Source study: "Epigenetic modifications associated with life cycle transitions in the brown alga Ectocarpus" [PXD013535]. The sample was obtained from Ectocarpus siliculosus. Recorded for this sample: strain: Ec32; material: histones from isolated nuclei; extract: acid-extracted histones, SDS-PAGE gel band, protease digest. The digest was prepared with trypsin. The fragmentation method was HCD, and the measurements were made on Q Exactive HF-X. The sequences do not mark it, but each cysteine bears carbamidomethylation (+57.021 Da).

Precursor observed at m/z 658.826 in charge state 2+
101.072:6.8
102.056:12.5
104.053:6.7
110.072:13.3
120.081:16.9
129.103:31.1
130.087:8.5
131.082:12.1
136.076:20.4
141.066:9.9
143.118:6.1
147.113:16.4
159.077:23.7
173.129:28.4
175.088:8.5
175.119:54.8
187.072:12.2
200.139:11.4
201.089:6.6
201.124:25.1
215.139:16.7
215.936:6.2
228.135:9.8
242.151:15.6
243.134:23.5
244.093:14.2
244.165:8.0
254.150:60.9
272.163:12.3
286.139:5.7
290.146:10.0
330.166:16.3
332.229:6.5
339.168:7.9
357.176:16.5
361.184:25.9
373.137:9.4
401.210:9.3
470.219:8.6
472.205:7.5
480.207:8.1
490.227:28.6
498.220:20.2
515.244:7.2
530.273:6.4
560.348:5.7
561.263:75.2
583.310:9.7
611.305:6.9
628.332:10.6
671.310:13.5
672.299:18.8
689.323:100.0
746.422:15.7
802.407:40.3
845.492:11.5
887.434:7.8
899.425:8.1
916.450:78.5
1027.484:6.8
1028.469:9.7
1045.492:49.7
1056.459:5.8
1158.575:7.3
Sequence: ASLENLQAEADR
Confidence in the match: 99%
PTMs: none; Elemental formula: C53H89N17O22; Calculated monoisotopic mass: 1315.6368 Da; Explained intensity: 76%; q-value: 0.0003; Measured neutral mass: 1315.637 Da
Peak identities: {"Imm-Q": 101.072, "Imm-E": 102.056, "a2": 131.082, "b2-H2O": 141.066, "b2": 159.077, "internal-SL-CO": 173.129, "y1": 175.119, "internal-NL-CO": 200.139, "internal-AE": 201.089, "internal-SL": 201.124, "internal-LE-CO": 215.139, "internal-NL": 228.135, "internal-LQ": 242.151, "internal-LE": 243.134, "a3": 244.165, "b3-H2O": 254.150, "b3": 272.163, "y2": 290.146, "internal-SLE": 330.166, "internal-LEN-H2O": 339.168, "internal-LEN": 357.176, "y3": 361.184, "y4": 490.227, "b5-NH3": 498.220, "b5": 515.244, "y5": 561.263, "b6-NH3": 611.305, "b6": 628.332, "y6-H2O": 671.310, "y6-NH3": 672.299, "y6": 689.323, "y7": 802.407, "y8-NH3": 899.425, "y8": 916.450, "y9-H2O": 1027.484, "y9-NH3": 1028.469, "y9": 1045.492, "y10": 1158.575}
Apparently also in the isolation window: ADGEVVWLDKGK (2+, m/z 658.85): y1 147.113, b2 187.072, b3 244.093, y3 332.229, b4 373.137, b5 472.205, y6 746.422, y7 845.492